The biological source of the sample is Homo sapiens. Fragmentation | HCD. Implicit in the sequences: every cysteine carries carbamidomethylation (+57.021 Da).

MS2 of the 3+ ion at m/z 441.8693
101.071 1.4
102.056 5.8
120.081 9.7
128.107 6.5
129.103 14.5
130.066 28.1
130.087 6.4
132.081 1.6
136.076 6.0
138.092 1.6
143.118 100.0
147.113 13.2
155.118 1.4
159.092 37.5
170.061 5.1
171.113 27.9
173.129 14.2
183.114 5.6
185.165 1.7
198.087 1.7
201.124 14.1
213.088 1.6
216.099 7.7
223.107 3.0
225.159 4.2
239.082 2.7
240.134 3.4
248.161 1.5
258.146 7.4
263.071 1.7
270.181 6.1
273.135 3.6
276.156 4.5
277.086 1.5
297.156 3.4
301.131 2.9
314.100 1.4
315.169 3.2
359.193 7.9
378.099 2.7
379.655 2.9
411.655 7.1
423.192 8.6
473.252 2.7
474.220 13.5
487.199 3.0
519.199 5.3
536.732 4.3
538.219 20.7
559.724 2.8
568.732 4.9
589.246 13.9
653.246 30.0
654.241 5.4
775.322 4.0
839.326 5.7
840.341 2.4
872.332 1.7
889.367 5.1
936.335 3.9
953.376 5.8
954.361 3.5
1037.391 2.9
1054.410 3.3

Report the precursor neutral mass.
Subtract 1.00728 from the m/z and multiply the result by 3: 1322.586 Da.

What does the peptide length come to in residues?
Number of residues: 11.

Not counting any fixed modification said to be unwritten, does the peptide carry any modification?
Yes, report oxidation on M9.

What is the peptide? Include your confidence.
* GIVTNWDDM(ox)EK (almost certain, 99%)

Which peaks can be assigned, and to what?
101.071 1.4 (none)
102.056 5.8 (Imm-E)
120.081 9.7 (none)
128.107 6.5 (none)
129.103 14.5 (y1-H2O)
130.066 28.1 (none)
130.087 6.4 (y1-NH3)
132.081 1.6 (none)
136.076 6.0 (none)
138.092 1.6 (none)
143.118 100.0 (a2)
147.113 13.2 (y1)
155.118 1.4 (none)
159.092 37.5 (Imm-W)
170.061 5.1 (none)
171.113 27.9 (b2)
173.129 14.2 (int. VT-CO)
183.114 5.6 (int. VT-H2O)
185.165 1.7 (none)
198.087 1.7 (int. TN-H2O)
201.124 14.1 (int. VT)
213.088 1.6 (none)
216.099 7.7 (int. TN)
223.107 3.0 (none)
225.159 4.2 (none)
239.082 2.7 (none)
240.134 3.4 (none)
248.161 1.5 (none)
258.146 7.4 (y2-H2O)
263.071 1.7 (int. DM(ox))
270.181 6.1 (b3)
273.135 3.6 (int. NW-CO)
276.156 4.5 (y2)
277.086 1.5 (int. M(ox)E)
297.156 3.4 (int. VTN-H2O)
301.131 2.9 (int. NW)
314.100 1.4 (none)
315.169 3.2 (int. VTN)
359.193 7.9 (y3-CH4SO)
378.099 2.7 (int. DDM(ox))
379.655 2.9 (none)
411.655 7.1 (y6-NH3^2)
423.192 8.6 (y3)
473.252 2.7 (none)
474.220 13.5 (y4-CH4SO)
487.199 3.0 (none)
519.199 5.3 (y8-NH3^2)
536.732 4.3 (none)
538.219 20.7 (y4)
559.724 2.8 (none)
568.732 4.9 (y9-NH3^2)
589.246 13.9 (y5-CH4SO)
653.246 30.0 (y5)
654.241 5.4 (none)
775.322 4.0 (none)
839.326 5.7 (y6)
840.341 2.4 (none)
872.332 1.7 (none)
889.367 5.1 (y7-CH4SO)
936.335 3.9 (y7-NH3)
953.376 5.8 (y7)
954.361 3.5 (none)
1037.391 2.9 (y8-NH3)
1054.410 3.3 (y8)

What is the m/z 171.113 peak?
Peak m/z 171.113 -> b2: the first 2 residues (GI), charge 1+.